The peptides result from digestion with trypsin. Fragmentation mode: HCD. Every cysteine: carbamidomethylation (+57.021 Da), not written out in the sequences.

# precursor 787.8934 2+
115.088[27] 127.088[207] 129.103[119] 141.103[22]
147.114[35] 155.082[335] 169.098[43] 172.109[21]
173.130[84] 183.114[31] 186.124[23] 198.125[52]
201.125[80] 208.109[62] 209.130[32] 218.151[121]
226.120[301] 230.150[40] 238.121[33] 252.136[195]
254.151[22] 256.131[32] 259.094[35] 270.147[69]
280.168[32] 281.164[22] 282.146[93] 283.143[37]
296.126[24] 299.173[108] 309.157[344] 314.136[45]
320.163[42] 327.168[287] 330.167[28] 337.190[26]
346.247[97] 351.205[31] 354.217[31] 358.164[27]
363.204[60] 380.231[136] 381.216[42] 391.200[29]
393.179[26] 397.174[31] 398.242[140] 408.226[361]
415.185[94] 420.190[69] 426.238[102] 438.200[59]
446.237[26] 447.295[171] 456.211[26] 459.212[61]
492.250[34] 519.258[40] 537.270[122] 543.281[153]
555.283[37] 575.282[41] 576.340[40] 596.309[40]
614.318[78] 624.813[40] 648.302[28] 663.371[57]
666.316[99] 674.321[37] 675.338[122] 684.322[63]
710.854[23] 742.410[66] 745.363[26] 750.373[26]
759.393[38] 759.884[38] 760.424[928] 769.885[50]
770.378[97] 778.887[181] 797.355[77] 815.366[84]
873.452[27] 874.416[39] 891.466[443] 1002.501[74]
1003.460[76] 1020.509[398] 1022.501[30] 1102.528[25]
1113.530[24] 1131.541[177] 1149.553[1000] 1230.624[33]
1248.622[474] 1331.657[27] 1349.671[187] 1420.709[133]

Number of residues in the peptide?
Number of residues: 15.

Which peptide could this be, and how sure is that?
1. GPATVEEMPSETKAK, 0.99

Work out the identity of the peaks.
[(1149.55, "y10"), (760.42, "y7"), (1248.62, "y11"), (891.47, "y8"), (1020.51, "y9"), (408.23, "b5-H2O"), (309.16, "b4-H2O"), (155.08, "b2"), (226.12, "b3"), (327.17, "b4"), (127.09, "a2"), (252.14, "int PAT-H2O"), (1349.67, "y12"), (778.89, "parent-H2O++"), (1131.54, "y10-H2O"), (447.30, "y4"), (543.28, "int PSETK"), (398.24, "a5"), (1420.71, "y13"), (537.27, "b6-H2O"), (675.34, "y12++"), (218.15, "y2"), (129.10, "y1-H2O"), (299.17, "a4"), (426.24, "b5"), (666.32, "b7-H2O"), (346.25, "y3"), (415.19, "int PSET"), (815.37, "b8"), (201.13, "y2-NH3"), (614.32, "int PSETKA"), (797.36, "b8-H2O"), (1002.50, "y9-H2O"), (270.15, "int PAT"), (742.41, "y7-H2O"), (684.32, "b7"), (208.11, "b3-H2O"), (459.21, "int TVEE"), (663.37, "y6"), (198.13, "a3"), (314.14, "int PSE"), (169.10, "int PA"), (575.28, "y10++"), (230.15, "int TK"), (576.34, "y5"), (624.81, "y11++"), (555.28, "b6"), (147.11, "y1"), (259.09, "int EE"), (330.17, "int TVE"), (1331.66, "y12-H2O"), (873.45, "y8-H2O"), (358.16, "int VEE"), (446.24, "y8++"), (750.37, "y14-H2O++"), (296.13, "int PSE-H2O"), (710.85, "y13++"), (141.10, "int PA-CO")]

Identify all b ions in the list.
b2, b3, b4, b5, b6, b7 and b8.

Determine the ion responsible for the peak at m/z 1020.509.
The peak at m/z 1020.509 is the ion y9, which here means the last 9 residues (EMPSETKAK), charge 1+.

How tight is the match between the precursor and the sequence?
The error is +4.1 ppm, given a calculated m/z of 787.8902.

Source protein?
PDZ domain-containing protein GIPC2 (GIPC2, Q8TF65), residues 231 to 245.